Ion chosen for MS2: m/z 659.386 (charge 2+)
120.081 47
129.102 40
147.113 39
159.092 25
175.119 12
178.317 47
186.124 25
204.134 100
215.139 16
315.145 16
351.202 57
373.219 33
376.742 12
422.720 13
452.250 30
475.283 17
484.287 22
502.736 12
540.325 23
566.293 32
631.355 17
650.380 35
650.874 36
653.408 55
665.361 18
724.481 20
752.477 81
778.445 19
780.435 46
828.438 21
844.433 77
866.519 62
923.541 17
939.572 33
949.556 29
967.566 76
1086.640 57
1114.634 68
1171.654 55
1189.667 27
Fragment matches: y1+ +K = 147.113; y2+ +G = 204.134; y3+ +F = 351.202; y4+ +T = 452.250; y5+ +N = 566.293; y6+ +V = 665.361; y7+ +L = 778.445; b5+ = 540.325; b6+ +L = 653.408; b7+ +V = 752.477; b7++ = 376.742; b8+ +N = 866.519; b9+ +T = 967.566; b9++ = 484.287; b10+ +F = 1114.634; b11+ +G = 1171.654; y1-H2O+ = 129.102; y2-H2O+ = 186.124; b9-H2O+ = 949.556; b9-H2O++ = 475.283; a7+ = 724.481; a9+ = 939.572; a10+ = 1086.640; prec-H2O++ = 650.380; prec-NH3++ = 650.874; Imm-F = 120.081
Best candidate: GRLNVLVNTFGK 0.99
Explained intensity: 74%
Bond coverage: 7 of 11
Neutral mass: 1316.757 Da
Stretches of unproven order: G1-V5

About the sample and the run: The sample: organism: Homo sapiens; method: Orbitrap Fusion Lumos, trypsin digest, EThcD. Enzymatic digestion was performed using trypsin. Note that fragmentation was by HCD.